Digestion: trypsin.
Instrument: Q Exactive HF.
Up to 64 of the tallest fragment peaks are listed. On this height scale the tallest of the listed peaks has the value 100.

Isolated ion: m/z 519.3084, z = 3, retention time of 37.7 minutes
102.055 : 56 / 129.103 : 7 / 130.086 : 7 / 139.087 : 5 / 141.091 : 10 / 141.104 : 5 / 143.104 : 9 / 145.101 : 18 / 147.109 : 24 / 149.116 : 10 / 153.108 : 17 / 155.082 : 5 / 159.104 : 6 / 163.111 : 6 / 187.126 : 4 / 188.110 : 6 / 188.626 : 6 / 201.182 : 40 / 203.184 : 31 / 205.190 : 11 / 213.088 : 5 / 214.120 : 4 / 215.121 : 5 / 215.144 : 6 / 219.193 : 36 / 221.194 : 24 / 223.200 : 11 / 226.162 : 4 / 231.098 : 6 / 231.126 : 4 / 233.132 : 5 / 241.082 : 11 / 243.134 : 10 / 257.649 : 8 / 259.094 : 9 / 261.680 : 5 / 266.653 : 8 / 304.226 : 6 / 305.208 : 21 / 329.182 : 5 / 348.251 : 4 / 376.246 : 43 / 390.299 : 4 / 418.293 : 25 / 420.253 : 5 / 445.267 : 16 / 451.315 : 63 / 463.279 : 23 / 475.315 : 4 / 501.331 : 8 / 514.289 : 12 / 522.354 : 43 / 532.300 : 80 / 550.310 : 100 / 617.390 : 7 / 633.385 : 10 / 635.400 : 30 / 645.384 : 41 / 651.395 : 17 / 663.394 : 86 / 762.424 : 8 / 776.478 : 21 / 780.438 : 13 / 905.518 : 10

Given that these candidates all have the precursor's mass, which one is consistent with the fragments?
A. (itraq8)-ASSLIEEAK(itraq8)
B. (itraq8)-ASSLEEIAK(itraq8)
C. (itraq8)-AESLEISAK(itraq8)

Which one? A, (itraq8)-ASSLIEEAK(itraq8). Per candidate, the matched b and y ions number 12 for A, 8 for B and 5 for C.

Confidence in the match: confident
What each peak is: [(102.055, "imm(E)"), (226.162, "y1++"), (243.134, "int(IE)"), (261.680, "y2++"), (348.251, "a1+"), (376.246, "b1+"), (445.267, "b2-H2O+"), (451.315, "y1+"), (463.279, "b2+"), (522.354, "y2+"), (532.300, "b3-H2O+"), (550.310, "b3+"), (633.385, "y3-H2O+"), (635.400, "a4+"), (645.384, "b4-H2O+"), (651.395, "y3+"), (663.394, "b4+"), (762.424, "y4-H2O+"), (776.478, "b5+"), (780.438, "y4+"), (905.518, "b6+")]